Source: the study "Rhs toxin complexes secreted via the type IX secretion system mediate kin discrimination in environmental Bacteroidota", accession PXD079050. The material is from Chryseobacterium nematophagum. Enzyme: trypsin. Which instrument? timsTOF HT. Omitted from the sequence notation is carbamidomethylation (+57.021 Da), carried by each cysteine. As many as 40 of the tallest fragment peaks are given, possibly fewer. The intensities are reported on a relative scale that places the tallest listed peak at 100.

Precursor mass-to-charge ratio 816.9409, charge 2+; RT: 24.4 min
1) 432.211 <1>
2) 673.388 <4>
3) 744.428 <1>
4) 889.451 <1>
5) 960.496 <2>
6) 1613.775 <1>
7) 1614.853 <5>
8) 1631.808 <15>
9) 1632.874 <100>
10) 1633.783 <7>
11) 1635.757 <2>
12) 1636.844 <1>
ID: KYGGNQQLAPITNTK (60%); alternatively something else (40%)
Measured neutral mass: 1631.867 Da
Fragment matches: {"673.388": "y6", "744.428": "y7 +A", "889.451": "b8", "960.496": "b9 +A", "1632.874": "parent"}